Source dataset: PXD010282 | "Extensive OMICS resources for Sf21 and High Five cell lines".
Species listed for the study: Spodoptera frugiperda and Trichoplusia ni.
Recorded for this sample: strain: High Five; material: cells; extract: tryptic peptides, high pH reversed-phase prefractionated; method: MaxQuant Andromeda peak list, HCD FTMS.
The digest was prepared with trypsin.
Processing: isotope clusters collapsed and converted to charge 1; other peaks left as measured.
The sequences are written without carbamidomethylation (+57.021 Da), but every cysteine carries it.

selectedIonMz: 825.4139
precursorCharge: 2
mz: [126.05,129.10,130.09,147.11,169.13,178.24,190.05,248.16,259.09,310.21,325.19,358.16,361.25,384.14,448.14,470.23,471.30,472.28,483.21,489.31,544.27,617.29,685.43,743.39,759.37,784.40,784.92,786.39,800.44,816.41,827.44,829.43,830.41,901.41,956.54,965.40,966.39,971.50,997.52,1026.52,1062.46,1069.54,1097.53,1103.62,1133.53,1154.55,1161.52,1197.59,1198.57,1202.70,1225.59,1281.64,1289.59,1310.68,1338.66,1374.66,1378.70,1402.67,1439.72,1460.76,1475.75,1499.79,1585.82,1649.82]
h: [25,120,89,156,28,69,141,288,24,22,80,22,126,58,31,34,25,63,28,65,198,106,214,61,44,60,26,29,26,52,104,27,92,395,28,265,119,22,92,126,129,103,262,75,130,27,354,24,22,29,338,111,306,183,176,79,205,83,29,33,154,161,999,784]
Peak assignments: 129.10: y1-H2O; 130.09: y1-NH3; 147.11: y1; 190.05: b1; 248.16: y2; 325.19: internal PVQ; 358.16: internal EEV; 361.25: y3; 384.14: b3-CH4SO; 448.14: b3; 471.30: y4-H2O; 472.28: y4-NH3; 483.21: b7++; 489.31: y4; 685.43: y6; 800.44: y7; 816.41: p-H2O++; 901.41: b7-CH4SO; 956.54: y8; 965.40: b7; 1062.46: b8; 1097.53: b9-CH4SO; 1103.62: y9; 1133.53: a9; 1161.52: b9; 1202.70: y10; 1225.59: b10-CH4SO; 1289.59: b10; 1338.66: b11-CH4SO; 1374.66: a11; 1402.67: b11; 1439.72: b12-CH4SO; 1460.76: y12; 1649.82: p
Candidate: [Acetyl]-M[Oxidation]EEVFRDPVQLTK
Match confidence: confident, 99%
Calculated mass: 1648.8131 Da
Mass error: +0.1 ppm
Intensity explained: 61%
Protein: peptidylprolyl isomerase (LOC113509019, A0A7E5X637)
Residues: 1-13
Organism: Trichoplusia ni
Observed mass: 1648.813 Da